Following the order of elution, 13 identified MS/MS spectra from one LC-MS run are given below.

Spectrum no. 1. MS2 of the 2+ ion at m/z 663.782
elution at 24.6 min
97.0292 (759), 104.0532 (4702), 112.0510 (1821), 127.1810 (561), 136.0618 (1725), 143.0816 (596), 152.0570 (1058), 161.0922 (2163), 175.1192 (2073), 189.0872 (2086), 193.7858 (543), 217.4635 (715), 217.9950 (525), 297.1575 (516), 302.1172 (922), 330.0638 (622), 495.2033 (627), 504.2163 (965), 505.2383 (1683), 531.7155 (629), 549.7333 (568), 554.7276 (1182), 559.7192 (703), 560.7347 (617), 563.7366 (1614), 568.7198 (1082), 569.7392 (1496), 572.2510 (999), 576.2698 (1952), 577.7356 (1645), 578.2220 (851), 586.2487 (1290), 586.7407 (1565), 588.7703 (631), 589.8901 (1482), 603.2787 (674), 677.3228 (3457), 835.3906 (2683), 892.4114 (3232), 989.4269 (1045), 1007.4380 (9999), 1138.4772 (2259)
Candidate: TSMDGGTTATNDR - 0.99
Modifications: none; Bonds covered: 8 of 12; Protein's organism: Segatella baroniae
Peaks accounted for:
175.1192: y1
505.2383: y4
576.2698: y5
677.3228: y6
835.3906: y8
892.4114: y9
1007.4380: y10
504.2163: y10^2
1138.4772: y11
569.7392: y11^2
189.0872: b2
989.4269: y10-H2O
560.7347: y11-H2O^2
302.1172: b3-H2O
161.0922: a2
104.0532: imm. M

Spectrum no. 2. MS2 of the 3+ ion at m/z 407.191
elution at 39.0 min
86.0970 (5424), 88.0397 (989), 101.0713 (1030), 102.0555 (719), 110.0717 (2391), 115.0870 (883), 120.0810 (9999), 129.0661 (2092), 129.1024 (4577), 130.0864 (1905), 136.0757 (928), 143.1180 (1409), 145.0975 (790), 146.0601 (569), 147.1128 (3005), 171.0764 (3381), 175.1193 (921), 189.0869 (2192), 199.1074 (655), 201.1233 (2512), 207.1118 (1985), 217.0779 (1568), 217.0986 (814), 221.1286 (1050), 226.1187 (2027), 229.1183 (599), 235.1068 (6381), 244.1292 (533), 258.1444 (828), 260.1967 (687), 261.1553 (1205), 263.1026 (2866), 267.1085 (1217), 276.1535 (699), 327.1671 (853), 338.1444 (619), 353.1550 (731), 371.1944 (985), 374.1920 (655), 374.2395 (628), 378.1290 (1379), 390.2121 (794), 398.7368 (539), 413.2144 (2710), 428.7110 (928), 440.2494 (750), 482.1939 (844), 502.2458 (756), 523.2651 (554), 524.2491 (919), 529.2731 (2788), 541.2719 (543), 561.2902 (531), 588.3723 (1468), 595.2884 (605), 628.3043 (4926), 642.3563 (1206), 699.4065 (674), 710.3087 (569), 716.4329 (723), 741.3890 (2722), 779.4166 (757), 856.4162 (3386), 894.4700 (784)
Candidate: TDFDLSQHEK - 0.99
Modifications: none; Bonds covered: 8 of 9; Protein's organism: Segatella baroniae
Peaks accounted for:
147.1128: y1
276.1535: y2
413.2144: y3
207.1118: y3^2
541.2719: y4
628.3043: y5
741.3890: y6
371.1944: y6^2
856.4162: y7
428.7110: y7^2
502.2458: y8^2
129.1024: y1-H2O
130.0864: y1-NH3
258.1444: y2-H2O
523.2651: y4-H2O
524.2491: y4-NH3
189.0869: a2
201.1233: int LS
229.1183: int DL
235.1068: int DF-CO
263.1026: int DF
267.1085: int HE
353.1550: int SQH
378.1290: int DFD
86.0970: imm. L/I
88.0397: imm. D
101.0713: imm. Q
102.0555: imm. E
110.0717: imm. H
120.0810: imm. F

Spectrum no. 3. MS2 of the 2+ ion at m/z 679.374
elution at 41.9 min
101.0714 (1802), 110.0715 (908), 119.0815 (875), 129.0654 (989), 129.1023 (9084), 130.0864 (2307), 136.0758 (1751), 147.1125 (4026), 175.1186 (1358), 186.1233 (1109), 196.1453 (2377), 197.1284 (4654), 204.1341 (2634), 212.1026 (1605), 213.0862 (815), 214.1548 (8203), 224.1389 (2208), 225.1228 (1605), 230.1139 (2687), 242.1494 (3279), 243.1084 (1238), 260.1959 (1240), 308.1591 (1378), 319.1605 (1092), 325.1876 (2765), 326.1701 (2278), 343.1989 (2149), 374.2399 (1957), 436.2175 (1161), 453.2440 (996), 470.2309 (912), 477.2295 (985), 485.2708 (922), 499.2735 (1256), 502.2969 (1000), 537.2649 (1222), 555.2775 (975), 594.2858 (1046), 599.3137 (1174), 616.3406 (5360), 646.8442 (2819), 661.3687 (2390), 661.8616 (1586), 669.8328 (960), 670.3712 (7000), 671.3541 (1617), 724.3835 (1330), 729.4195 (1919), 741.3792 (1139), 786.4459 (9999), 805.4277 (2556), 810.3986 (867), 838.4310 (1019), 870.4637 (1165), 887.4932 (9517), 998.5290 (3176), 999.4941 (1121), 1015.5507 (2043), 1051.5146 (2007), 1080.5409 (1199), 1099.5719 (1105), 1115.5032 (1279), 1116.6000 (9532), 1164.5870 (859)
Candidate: QLTQTGINQNIK - 0.99
Modifications: none; Bonds covered: 10 of 11; Protein's organism: Segatella baroniae
Peaks accounted for:
147.1125: y1
260.1959: y2
374.2399: y3
502.2969: y4
616.3406: y5
729.4195: y6
786.4459: y7
887.4932: y8
1015.5507: y9
1116.6000: y10
242.1494: b2
343.1989: b3
129.1023: y1-H2O
130.0864: y1-NH3
485.2708: y4-NH3
599.3137: y5-NH3
870.4637: y8-NH3
998.5290: y9-NH3
499.2735: y9-H2O^2
1099.5719: y10-NH3
224.1389: b2-H2O
225.1228: b2-NH3
325.1876: b3-H2O
326.1701: b3-NH3
453.2440: b4-H2O
555.2775: b5-NH3
1080.5409: b10-H2O
101.0714: a1
214.1548: a2
670.3712: parent-H2O^2
212.1026: int TQ-H2O
230.1139: int TQ
243.1084: int NQ

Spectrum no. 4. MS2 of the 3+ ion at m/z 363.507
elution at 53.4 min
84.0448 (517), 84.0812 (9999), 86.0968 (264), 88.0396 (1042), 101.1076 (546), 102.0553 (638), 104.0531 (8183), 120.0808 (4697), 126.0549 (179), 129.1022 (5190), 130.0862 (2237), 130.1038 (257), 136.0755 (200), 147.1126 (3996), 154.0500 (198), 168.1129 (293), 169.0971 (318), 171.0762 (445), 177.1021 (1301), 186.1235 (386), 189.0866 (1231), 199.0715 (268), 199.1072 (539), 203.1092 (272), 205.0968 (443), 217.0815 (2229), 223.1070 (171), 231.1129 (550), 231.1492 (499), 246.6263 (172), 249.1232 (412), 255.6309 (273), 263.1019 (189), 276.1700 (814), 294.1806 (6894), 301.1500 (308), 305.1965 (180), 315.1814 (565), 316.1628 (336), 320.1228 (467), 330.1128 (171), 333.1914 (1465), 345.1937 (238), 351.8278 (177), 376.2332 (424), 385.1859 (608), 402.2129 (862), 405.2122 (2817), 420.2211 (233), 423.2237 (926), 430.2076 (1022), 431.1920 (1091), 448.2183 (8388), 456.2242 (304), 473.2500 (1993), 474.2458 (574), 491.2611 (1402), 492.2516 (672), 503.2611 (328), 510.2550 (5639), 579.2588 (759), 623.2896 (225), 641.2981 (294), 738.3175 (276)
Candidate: KGFDMSEFK - 0.99
Modifications: none; Bonds covered: 7 of 8; Protein's organism: Segatella baroniae
Peaks accounted for:
147.1126: y1
294.1806: y2
423.2237: y3
510.2550: y4
255.6309: y4^2
641.2981: y5
186.1235: b2
333.1914: b3
448.2183: b4
579.2588: b5
129.1022: y1-H2O
130.0862: y1-NH3
276.1700: y2-H2O
405.2122: y3-H2O
203.1092: y3-H2O^2
246.6263: y4-H2O^2
623.2896: y5-H2O
738.3175: y6-H2O
168.1129: b2-H2O
169.0971: b2-NH3
315.1814: b3-H2O
316.1628: b3-NH3
430.2076: b4-H2O
431.1920: b4-NH3
101.1076: a1
305.1965: a3
420.2211: a4
177.1021: int GF-CO
189.0866: int SE-CO
199.0715: int SE-H2O
205.0968: int GF
217.0815: int SE
263.1019: int FD
320.1228: int GFD
84.0448: imm. E-H2O
84.0812: imm. K-NH3
88.0396: imm. D
102.0553: imm. E
104.0531: imm. M
120.0808: imm. F
130.1038: y1-H2O 13C

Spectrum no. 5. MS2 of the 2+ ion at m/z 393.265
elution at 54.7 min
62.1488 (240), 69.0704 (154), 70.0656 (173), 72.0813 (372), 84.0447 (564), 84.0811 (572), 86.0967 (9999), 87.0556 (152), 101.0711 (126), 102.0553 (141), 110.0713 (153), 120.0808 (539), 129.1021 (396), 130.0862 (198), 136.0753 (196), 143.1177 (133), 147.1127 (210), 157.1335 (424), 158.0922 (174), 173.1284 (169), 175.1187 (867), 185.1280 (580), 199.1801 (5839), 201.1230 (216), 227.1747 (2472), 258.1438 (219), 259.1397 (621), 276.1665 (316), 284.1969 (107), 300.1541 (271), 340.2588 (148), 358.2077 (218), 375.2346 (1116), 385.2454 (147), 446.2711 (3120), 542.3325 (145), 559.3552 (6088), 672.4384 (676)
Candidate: LLLAVTR - 0.99
Modifications: none; Bonds covered: 6 of 6; Protein's organism: Segatella baroniae
Peaks accounted for:
175.1187: y1
276.1665: y2
375.2346: y3
446.2711: y4
559.3552: y5
672.4384: y6
227.1747: b2
340.2588: b3
158.0922: y1-NH3
259.1397: y2-NH3
358.2077: y3-NH3
542.3325: y5-NH3
199.1801: a2
157.1335: int LA-CO
173.1284: int VT-CO
185.1280: int LA
201.1230: int VT
284.1969: int LAV
385.2454: int LAVT
72.0813: imm. V
86.0967: imm. L/I

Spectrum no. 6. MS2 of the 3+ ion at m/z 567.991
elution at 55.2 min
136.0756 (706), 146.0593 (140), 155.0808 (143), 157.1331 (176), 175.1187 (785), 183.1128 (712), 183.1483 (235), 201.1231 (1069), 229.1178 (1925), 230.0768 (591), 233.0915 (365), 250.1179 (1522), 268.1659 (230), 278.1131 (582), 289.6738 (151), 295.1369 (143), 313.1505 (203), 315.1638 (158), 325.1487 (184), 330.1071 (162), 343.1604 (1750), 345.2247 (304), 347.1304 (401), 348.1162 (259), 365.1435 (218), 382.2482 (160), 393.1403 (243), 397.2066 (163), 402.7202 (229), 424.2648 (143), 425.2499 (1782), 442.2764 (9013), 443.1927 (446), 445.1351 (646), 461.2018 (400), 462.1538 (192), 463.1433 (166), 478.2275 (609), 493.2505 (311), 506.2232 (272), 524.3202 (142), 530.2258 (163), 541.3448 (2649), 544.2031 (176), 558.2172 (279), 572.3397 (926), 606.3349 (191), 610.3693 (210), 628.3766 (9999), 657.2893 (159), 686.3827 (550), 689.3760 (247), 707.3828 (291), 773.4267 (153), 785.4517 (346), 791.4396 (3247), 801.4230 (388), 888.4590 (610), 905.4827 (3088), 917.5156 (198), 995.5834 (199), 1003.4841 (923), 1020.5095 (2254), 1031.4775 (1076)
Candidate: LNHQITPLVNPSQIK - 0.90
Modifications: none; Bonds covered: 7 of 14; Protein's organism: Segatella baroniae
Peaks accounted for:
572.3397: y5
686.3827: y6
785.4517: y7
995.5834: y9
493.2505: b4
606.3349: b5
707.3828: b6
402.7202: b7^2
917.5156: b8
689.3760: b6-H2O
Likely co-fragmented peptide: LDNYSVPGLR (2+, m/z 567.30): y1 175.1187, b2 229.1178, b3 343.1604, y3 345.2247, y4 442.2764, b4 506.2232, y5 541.3448, y6 628.3766, y7 791.4396, y8 905.4827, y9 1020.5095

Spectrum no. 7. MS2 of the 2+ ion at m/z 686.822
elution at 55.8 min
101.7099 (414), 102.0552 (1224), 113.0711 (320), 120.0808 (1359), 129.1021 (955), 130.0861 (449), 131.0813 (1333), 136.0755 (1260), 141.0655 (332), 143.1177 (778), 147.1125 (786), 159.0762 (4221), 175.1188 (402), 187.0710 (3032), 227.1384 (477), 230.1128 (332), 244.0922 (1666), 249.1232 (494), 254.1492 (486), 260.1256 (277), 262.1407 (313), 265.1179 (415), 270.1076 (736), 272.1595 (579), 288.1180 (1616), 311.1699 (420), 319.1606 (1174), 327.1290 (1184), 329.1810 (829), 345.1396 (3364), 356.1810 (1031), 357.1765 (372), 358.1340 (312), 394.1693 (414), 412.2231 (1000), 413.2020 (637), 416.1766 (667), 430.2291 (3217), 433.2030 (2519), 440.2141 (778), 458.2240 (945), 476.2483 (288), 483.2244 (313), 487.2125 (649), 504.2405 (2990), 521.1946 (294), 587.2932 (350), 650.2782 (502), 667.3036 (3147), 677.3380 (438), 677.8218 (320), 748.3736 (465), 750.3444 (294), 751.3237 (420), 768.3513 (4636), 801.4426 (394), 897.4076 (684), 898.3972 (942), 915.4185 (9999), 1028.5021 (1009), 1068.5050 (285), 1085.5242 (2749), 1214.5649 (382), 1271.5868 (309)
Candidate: TGEGIFTYANGDK - 0.99
Modifications: none; Bonds covered: 12 of 12; Protein's organism: Segatella baroniae
Peaks accounted for:
147.1125: y1
262.1407: y2
319.1606: y3
433.2030: y4
504.2405: y5
667.3036: y6
768.3513: y7
915.4185: y8
1028.5021: y9
1085.5242: y10
1214.5649: y11
1271.5868: y12
159.0762: b2
288.1180: b3
345.1396: b4
458.2240: b5
129.1021: y1-H2O
130.0861: y1-NH3
416.1766: y4-NH3
487.2125: y5-NH3
650.2782: y6-NH3
750.3444: y7-H2O
751.3237: y7-NH3
897.4076: y8-H2O
898.3972: y8-NH3
1068.5050: y10-NH3
141.0655: b2-H2O
270.1076: b3-H2O
327.1290: b4-H2O
440.2141: b5-H2O
131.0813: a2
260.1256: a3
430.2291: a5
677.8218: parent-H2O^2
187.0710: int GE
244.0922: int GEG
249.1232: int FT
265.1179: int TY
357.1765: int GEGI
358.1340: int ANGD
483.2244: int FTYA
102.0552: imm. E
120.0808: imm. F
136.0755: imm. Y

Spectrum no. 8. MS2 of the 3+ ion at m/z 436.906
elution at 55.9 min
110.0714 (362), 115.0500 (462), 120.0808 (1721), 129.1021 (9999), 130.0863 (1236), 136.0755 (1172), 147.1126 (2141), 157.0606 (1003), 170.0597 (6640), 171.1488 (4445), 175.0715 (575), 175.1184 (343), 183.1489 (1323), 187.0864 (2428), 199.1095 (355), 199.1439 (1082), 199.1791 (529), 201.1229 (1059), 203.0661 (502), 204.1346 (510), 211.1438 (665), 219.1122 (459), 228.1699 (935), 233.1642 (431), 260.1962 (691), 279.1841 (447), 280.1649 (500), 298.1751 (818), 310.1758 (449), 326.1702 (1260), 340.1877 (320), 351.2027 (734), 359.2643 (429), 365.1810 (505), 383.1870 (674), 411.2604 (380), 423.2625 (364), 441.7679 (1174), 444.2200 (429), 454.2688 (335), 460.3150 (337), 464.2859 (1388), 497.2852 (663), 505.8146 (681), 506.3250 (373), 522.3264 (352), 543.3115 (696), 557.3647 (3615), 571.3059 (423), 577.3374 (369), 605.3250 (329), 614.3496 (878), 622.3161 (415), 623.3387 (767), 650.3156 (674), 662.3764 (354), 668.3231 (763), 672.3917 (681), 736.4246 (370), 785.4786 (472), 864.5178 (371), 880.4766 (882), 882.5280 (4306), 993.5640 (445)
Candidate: SDILDDKVLYK - 0.90
Modifications: none; Bonds covered: 7 of 10; Protein's organism: Segatella baroniae
Peaks accounted for:
147.1126: y1
310.1758: y2
423.2625: y3
522.3264: y4
880.4766: y7
993.5640: y8
497.2852: y8^2
203.0661: b2
129.1021: y1-H2O
130.0863: y1-NH3
175.0715: a2
136.0755: imm. Y
Likely co-fragmented peptide: VVVKPLDPTVLK (3+, m/z 436.61): b2 199.1439, y2 260.1962, y3 359.2643, y4 460.3150, y5 557.3647, y6 672.3917, y7 785.4786, y8 882.5280

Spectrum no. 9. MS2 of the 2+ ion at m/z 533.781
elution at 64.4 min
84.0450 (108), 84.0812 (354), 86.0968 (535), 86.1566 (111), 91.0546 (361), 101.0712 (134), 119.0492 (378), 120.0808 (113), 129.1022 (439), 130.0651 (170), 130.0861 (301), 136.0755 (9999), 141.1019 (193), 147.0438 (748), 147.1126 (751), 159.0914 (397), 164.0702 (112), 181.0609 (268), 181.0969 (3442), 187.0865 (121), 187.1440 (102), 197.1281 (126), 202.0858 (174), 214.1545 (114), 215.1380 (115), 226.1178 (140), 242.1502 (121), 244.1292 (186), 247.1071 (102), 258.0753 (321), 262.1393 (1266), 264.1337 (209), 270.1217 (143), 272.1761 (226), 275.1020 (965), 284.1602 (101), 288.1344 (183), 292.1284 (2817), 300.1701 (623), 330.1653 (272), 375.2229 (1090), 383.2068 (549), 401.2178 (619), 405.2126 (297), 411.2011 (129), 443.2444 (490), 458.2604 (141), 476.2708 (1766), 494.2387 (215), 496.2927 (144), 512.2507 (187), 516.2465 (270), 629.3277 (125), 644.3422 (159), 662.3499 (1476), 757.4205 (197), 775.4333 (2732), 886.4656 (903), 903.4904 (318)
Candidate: YQLWTLDK - 0.99
Modifications: none; Bonds covered: 7 of 7; Protein's organism: Segatella baroniae
Peaks accounted for:
147.1126: y1
262.1393: y2
375.2229: y3
476.2708: y4
662.3499: y5
775.4333: y6
903.4904: y7
292.1284: b2
405.2126: b3
129.1022: y1-H2O
130.0861: y1-NH3
244.1292: y2-H2O
458.2604: y4-H2O
644.3422: y5-H2O
757.4205: y6-H2O
886.4656: y7-NH3
443.2444: y7-H2O^2
275.1020: b2-NH3
264.1337: a2
187.1440: int TL-CO
197.1281: int TL-H2O
214.1545: int QL-CO
215.1380: int TL
242.1502: int QL
270.1217: int WT-H2O
272.1761: int LW-CO
288.1344: int WT
300.1701: int LW
330.1653: int TLD
383.2068: int LWT-H2O
401.2178: int LWT
516.2465: int WTLD
84.0450: imm. Q-NH3
84.0812: imm. K-NH3
86.0968: imm. L/I
101.0712: imm. Q
136.0755: imm. Y
159.0914: imm. W

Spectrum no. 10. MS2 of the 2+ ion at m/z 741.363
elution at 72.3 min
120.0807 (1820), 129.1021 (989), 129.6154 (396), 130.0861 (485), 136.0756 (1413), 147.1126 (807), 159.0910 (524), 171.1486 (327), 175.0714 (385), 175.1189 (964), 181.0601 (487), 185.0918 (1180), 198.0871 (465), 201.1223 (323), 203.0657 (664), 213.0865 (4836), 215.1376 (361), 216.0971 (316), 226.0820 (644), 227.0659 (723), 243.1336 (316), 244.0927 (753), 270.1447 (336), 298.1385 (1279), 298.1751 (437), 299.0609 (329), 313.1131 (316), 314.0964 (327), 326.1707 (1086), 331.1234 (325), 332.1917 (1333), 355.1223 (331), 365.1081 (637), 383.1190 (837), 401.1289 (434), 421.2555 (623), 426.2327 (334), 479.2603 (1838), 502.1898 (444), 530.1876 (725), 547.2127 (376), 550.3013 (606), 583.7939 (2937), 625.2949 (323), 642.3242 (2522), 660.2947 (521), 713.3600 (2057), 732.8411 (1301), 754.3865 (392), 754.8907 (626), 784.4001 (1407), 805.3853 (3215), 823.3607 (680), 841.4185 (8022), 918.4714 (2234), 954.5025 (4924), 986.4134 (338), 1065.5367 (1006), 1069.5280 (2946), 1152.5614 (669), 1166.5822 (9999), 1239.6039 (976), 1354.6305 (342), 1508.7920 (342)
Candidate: DSIPDIGAYEFVR - 0.90
Modifications: none; Bonds covered: 10 of 12; Protein's organism: Segatella baroniae
Peaks accounted for:
175.1189: y1
421.2555: y3
550.3013: y4
713.3600: y5
784.4001: y6
841.4185: y7
954.5025: y8
1069.5280: y9
1166.5822: y10
583.7939: y10^2
203.0657: b2
298.1385: b3-H2O
175.0714: a2
185.0918: int PD-CO
201.1223: int SI
213.0865: int PD
298.1751: int SIP
326.1707: int IPD
120.0807: imm. F
136.0756: imm. Y
Likely co-fragmented peptide: QDSSFLYYFGQK (2+, m/z 741.85): y1 147.1126, b2 244.0927, b3 331.1234, y3 332.1917, y4 479.2603, y5 642.3242, y6 805.3853, y7 918.4714, y8 1065.5367, y10 1239.6039, y11 1354.6305

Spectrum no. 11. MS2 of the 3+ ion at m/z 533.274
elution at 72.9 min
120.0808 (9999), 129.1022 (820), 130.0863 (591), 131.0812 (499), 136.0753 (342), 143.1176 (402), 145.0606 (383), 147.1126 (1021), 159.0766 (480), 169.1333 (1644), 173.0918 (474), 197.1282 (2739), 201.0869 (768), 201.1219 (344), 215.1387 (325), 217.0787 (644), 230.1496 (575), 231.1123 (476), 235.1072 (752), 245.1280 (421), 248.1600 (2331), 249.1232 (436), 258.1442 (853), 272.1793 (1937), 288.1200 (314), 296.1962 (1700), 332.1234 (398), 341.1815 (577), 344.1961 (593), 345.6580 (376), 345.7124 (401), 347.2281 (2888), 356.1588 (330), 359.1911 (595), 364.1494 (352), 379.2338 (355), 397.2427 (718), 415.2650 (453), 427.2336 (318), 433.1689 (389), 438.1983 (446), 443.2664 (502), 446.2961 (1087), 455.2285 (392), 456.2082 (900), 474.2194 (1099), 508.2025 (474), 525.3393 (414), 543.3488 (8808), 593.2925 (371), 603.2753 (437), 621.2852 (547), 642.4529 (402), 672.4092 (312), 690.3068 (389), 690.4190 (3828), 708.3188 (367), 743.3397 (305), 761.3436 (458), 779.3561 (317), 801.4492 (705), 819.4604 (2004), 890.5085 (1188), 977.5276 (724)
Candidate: SGITDFSAEFPVVTK - 0.99
Modifications: none; Bonds covered: 13 of 14; Protein's organism: Segatella baroniae
Peaks accounted for:
147.1126: y1
248.1600: y2
347.2281: y3
446.2961: y4
543.3488: y5
272.1793: y5^2
690.4190: y6
345.7124: y6^2
819.4604: y7
977.5276: y9
145.0606: b2
258.1442: b3
359.1911: b4
474.2194: b5
621.2852: b6
708.3188: b7
779.3561: b8
129.1022: y1-H2O
130.0863: y1-NH3
215.1387: y4-NH3^2
525.3393: y5-H2O
672.4092: y6-H2O
801.4492: y7-H2O
341.1815: b4-H2O
456.2082: b5-H2O
603.2753: b6-H2O
690.3068: b7-H2O
761.3436: b8-H2O
230.1496: a3
593.2925: a6
131.0812: int SA-CO
159.0766: int SA
169.1333: int PV-CO
173.0918: int AE-CO
197.1282: int PV
201.0869: int AE
201.1219: int VT
235.1072: int FS
245.1280: int FP
288.1200: int SAE
296.1962: int PVV
344.1961: int FPV
364.1494: int TDF
397.2427: int PVVT
443.2664: int FPVV
120.0808: imm. F

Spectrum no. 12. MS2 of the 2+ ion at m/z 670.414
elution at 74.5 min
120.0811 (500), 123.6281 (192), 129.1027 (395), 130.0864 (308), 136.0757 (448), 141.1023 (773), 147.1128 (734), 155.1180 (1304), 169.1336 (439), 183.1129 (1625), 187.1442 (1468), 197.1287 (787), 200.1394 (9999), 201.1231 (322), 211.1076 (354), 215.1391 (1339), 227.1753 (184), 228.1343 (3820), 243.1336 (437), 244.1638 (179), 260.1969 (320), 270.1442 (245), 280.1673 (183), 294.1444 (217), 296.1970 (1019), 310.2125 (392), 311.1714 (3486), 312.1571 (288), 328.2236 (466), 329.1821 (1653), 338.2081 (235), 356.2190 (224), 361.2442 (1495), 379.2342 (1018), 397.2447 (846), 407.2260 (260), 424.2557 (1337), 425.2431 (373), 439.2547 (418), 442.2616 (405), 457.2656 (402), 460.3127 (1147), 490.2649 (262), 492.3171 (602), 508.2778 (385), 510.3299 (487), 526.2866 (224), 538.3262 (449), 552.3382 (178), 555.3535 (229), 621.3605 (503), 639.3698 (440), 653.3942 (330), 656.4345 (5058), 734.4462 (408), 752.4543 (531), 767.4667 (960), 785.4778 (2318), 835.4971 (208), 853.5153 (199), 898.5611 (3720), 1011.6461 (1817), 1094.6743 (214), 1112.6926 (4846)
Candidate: NITLLEPVVTIK - 0.99
Modifications: none; Bonds covered: 9 of 11; Protein's organism: Segatella baroniae
Peaks accounted for:
147.1128: y1
260.1969: y2
361.2442: y3
460.3127: y4
656.4345: y6
785.4778: y7
898.5611: y8
1011.6461: y9
1112.6926: y10
228.1343: b2
329.1821: b3
442.2616: b4
555.3535: b5
129.1027: y1-H2O
130.0864: y1-NH3
767.4667: y7-H2O
1094.6743: y10-H2O
211.1076: b2-NH3
311.1714: b3-H2O
312.1571: b3-NH3
424.2557: b4-H2O
425.2431: b4-NH3
538.3262: b5-NH3
200.1394: a2
169.1336: int PV-CO
183.1129: int VT-H2O
187.1442: int IT-CO
197.1287: int PV
201.1231: int VT
215.1391: int IT
227.1753: int LL
243.1336: int LE
296.1970: int PVV
310.2125: int ITL-H2O
328.2236: int ITL
338.2081: int LLE-H2O
356.2190: int LLE
397.2447: int PVVT
439.2547: int LEPV
457.2656: int TLLE
510.3299: int PVVTI

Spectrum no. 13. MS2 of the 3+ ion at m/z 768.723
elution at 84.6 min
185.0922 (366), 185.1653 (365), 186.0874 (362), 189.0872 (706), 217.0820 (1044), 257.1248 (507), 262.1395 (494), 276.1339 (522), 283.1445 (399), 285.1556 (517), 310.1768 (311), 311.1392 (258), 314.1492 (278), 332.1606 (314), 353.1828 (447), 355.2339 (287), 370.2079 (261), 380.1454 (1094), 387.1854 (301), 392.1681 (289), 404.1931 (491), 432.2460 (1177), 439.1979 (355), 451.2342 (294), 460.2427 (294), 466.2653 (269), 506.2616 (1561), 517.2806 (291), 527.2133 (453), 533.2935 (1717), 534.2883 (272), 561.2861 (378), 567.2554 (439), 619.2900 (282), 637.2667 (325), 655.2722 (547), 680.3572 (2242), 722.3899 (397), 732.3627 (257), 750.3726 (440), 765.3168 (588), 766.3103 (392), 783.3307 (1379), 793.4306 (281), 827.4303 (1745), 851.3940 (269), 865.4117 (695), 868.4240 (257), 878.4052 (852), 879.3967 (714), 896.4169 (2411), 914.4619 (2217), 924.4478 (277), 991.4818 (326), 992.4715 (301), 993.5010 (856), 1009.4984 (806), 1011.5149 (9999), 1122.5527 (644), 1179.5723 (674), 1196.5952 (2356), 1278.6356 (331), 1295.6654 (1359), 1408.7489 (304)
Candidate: SEYFQQLIVGQPSFFTGLDK - 0.99
Modifications: none; Bonds covered: 15 of 19; Protein's organism: Segatella baroniae
Peaks accounted for:
262.1395: y2
432.2460: y4
533.2935: y5
680.3572: y6
827.4303: y7
914.4619: y8
1011.5149: y9
506.2616: y9^2
1196.5952: y11
1295.6654: y12
1408.7489: y13
217.0820: b2
380.1454: b3
527.2133: b4
655.2722: b5
783.3307: b6
896.4169: b7
1009.4984: b8
993.5010: y9-H2O
1122.5527: y10-NH3
561.2861: y10-H2O^2
1179.5723: y11-NH3
1278.6356: y12-NH3
637.2667: b5-H2O
765.3168: b6-H2O
766.3103: b6-NH3
878.4052: b7-H2O
879.3967: b7-NH3
991.4818: b8-H2O
992.4715: b8-NH3
189.0872: a2
868.4240: a7
185.0922: int PS
186.0874: int GQ
257.1248: int QQ
276.1339: int FQ
283.1445: int YF-CO
285.1556: int VGQ
311.1392: int YF
314.1492: int PSF-H2O
332.1606: int PSF
355.2339: int QLI
370.2079: int QQL
387.1854: int TGLD
404.1931: int FQQ
439.1979: int YFQ
517.2806: int FQQL
567.2554: int YFQQ

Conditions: The sample was obtained from Segatella baroniae B14. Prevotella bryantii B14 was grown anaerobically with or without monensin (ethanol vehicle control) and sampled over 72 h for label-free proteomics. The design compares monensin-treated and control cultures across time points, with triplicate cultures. The sample: strain: B14; material: cells; medium: M2-B. Proteins were proteolysed with trypsin. Acquisition: HCD on Q Exactive HF.